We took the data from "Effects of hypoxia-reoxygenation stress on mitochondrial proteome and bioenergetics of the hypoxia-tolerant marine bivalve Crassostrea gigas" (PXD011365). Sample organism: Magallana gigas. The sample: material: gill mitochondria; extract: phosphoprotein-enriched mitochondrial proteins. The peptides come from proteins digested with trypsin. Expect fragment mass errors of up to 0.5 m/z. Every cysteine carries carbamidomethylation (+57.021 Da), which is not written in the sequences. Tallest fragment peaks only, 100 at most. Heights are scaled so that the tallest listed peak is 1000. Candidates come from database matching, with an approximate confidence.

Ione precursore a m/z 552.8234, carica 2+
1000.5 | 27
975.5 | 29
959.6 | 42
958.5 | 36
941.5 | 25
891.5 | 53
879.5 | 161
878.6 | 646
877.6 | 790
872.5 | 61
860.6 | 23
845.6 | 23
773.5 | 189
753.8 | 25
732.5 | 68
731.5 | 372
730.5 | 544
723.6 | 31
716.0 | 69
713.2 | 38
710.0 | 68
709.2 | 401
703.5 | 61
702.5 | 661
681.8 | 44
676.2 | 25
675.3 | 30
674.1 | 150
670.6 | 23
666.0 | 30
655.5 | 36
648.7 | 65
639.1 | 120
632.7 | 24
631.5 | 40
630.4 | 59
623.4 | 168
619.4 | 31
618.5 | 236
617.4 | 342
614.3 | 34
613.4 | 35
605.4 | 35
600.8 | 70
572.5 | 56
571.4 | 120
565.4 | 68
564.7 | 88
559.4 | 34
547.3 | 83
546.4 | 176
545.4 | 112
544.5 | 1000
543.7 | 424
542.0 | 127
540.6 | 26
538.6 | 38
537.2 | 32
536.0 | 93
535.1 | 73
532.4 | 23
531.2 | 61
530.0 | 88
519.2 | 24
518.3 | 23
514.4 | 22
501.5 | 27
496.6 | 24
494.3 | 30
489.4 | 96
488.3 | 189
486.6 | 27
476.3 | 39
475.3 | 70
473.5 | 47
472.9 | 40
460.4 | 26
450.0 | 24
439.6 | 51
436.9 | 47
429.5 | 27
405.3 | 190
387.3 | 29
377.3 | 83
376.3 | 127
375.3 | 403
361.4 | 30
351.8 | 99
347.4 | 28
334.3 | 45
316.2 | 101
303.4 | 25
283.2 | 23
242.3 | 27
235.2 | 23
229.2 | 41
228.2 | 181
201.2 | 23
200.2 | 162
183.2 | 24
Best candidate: NLFLAANTIK [firm, 99%]
Intensity explained: 33%
Cleavages seen: 8 of 9
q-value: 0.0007
Residues the ladder does not order: N1-L2
Matched peaks: 361.4 y_3 | 475.3 y_4 | 546.4 y_5 | 617.4 y_6 | 730.5 y_7 | 877.6 y_8 | 228.2 b_2 | 375.3 b_3 | 488.3 b_4 | 559.4 b_5 | 630.4 b_6 | 845.6 b_8 | 958.5 b_9 | 613.4 b_6-NH3 | 941.5 b_9-NH3 | 200.2 a_2 | 460.4 a_4 | 543.7 p-H2O 2+ | 376.3 b_3 isotope | 547.3 y_5 isotope